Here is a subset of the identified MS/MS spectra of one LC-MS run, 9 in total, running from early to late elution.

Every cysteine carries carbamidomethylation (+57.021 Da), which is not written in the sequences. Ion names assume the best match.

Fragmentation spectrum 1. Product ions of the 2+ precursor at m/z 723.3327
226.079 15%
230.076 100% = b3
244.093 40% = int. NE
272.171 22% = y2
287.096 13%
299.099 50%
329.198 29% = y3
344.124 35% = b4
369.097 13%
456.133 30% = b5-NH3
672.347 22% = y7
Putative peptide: GGDNESTLTGNAGPR
Estimated confidence: 0.90
Molecular formula: C56H92N20O25
Bond coverage: 5 of 14

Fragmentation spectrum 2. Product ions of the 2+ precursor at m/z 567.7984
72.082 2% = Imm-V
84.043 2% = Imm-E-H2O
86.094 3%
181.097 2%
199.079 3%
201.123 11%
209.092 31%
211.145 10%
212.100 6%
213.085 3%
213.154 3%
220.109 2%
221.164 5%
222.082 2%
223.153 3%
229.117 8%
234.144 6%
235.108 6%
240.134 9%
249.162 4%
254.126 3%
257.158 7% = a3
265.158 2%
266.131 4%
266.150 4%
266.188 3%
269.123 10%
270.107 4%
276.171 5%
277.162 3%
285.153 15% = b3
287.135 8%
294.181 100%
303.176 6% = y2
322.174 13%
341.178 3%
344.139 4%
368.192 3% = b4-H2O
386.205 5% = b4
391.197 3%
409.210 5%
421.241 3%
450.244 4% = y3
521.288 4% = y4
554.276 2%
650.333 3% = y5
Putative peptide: VGQTVEAFQR
Estimated confidence: 0.90
Molecular formula: C49H79N15O16
Bond coverage: 6 of 9

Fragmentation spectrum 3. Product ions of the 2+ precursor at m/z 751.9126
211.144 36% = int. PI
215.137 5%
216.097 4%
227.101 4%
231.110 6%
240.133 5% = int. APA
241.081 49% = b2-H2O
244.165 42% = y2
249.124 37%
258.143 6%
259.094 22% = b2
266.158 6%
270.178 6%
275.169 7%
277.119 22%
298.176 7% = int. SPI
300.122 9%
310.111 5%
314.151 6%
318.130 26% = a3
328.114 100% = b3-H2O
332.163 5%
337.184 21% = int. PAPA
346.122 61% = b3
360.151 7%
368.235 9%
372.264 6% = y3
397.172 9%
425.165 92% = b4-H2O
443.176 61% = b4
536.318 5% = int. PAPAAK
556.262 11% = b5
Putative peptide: (ac)-TDSPIPAPAPAAKPK
Estimated confidence: 0.90
Molecular formula: C68H111N17O21
Bond coverage: 6 of 14

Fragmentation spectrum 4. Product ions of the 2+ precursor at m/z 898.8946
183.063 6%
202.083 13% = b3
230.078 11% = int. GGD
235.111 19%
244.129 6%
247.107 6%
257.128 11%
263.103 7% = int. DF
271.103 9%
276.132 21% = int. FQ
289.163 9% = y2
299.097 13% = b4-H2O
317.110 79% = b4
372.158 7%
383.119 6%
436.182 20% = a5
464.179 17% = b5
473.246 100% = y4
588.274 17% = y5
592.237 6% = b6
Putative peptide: SGGDFQQDFQVDPSNR
Estimated confidence: 0.90
Molecular formula: C75H109N23O29
Bond coverage: 7 of 15

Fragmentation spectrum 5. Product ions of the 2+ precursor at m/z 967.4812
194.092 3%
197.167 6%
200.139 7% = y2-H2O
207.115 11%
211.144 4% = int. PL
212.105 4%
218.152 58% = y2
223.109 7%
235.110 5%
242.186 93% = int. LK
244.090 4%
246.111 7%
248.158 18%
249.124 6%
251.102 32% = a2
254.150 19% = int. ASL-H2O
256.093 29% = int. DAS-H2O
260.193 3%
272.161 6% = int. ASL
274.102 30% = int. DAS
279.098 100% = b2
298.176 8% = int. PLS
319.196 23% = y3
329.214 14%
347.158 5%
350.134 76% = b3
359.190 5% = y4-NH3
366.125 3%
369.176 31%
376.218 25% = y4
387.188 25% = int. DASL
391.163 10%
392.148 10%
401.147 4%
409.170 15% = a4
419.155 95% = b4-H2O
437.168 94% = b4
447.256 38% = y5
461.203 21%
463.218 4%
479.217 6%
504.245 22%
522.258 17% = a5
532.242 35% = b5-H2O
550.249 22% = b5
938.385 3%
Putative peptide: YDASLKPLSFSYDAGTAK
Estimated confidence: 0.90
Molecular formula: C88H132N20O29
Bond coverage: 8 of 17

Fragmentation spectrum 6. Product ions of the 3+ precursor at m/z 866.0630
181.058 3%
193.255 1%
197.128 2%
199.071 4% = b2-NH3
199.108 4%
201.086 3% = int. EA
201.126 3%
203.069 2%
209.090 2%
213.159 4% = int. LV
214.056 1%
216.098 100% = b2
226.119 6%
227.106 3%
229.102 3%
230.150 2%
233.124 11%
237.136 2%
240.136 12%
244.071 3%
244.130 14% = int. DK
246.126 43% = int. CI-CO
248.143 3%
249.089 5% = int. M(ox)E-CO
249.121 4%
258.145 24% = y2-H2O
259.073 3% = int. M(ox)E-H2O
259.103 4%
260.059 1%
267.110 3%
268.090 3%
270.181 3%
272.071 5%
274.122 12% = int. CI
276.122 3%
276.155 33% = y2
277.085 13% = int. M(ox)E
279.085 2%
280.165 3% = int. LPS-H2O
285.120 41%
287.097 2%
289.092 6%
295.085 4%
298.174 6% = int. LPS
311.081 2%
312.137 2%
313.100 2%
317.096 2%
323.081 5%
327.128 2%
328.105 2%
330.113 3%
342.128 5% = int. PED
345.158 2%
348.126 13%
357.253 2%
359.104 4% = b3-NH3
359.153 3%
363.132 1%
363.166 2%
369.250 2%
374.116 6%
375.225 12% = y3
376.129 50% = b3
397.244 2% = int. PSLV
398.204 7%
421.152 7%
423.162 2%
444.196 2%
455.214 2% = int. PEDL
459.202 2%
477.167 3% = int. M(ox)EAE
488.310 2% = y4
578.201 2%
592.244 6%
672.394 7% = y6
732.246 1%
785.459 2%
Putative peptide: SQCIM(ox)EAEFDDKPEDLPSLVEK
Estimated confidence: 0.90
Molecular formula: C110H174N26O42S2
Bond coverage: 6 of 21

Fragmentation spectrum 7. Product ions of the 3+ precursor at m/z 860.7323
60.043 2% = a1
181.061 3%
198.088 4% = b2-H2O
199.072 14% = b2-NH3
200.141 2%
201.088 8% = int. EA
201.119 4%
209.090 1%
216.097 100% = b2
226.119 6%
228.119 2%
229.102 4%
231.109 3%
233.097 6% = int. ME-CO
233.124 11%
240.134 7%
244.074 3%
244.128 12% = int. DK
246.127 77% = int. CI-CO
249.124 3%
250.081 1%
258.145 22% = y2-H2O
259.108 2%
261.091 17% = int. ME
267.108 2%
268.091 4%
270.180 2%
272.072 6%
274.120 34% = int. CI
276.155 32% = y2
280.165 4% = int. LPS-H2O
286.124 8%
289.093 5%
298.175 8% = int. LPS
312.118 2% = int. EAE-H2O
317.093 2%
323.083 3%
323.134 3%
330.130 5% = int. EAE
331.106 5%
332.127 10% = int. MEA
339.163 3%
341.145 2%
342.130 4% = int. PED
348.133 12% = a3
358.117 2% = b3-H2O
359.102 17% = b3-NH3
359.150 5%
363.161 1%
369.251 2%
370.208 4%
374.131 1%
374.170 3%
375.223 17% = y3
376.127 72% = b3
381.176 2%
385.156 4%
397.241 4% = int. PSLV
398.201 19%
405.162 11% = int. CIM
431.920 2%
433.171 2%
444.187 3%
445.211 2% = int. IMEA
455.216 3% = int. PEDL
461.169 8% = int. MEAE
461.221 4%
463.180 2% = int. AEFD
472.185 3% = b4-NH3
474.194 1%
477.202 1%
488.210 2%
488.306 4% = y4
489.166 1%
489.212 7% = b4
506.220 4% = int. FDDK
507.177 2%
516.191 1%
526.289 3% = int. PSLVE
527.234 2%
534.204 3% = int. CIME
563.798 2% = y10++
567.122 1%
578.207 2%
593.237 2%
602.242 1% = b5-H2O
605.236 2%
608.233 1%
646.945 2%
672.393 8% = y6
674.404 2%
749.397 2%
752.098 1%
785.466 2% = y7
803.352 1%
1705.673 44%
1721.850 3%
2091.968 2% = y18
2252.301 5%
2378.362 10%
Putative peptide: SQCIMEAEFDDKPEDLPSLVEK
Estimated confidence: 0.90
Molecular formula: C110H174N26O41S2
Bond coverage: 9 of 21

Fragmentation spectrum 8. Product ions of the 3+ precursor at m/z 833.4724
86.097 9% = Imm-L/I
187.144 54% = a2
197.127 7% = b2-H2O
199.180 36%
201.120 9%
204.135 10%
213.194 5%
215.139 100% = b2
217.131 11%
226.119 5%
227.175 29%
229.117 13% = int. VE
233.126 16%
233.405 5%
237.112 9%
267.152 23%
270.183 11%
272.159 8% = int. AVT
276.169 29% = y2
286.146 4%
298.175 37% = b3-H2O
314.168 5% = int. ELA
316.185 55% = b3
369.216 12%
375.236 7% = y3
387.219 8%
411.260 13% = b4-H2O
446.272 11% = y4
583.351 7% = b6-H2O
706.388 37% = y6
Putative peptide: TITLTAFKPFFVELALPYAVTR
Estimated confidence: 0.90
Molecular formula: C122H188N26O30
Bond coverage: 6 of 21

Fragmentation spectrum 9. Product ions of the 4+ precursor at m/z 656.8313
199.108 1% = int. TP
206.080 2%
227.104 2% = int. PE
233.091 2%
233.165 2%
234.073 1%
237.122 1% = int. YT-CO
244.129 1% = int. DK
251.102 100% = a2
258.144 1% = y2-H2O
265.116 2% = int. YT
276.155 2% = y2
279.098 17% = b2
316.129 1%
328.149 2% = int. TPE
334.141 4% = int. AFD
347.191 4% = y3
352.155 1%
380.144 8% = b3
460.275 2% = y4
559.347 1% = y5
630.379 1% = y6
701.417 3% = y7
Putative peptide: DYTPEMHAAFDKFLSAVAAVLAEK
Estimated confidence: 0.90
Molecular formula: C120H182N28O36S
Bond coverage: 8 of 23

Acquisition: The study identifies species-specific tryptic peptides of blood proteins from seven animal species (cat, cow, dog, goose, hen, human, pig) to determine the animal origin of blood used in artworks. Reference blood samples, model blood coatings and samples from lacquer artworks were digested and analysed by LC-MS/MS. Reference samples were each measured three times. The sample: extract: tryptic peptide digest. Proteolytic enzyme: trypsin. The data come from timsTOF HT.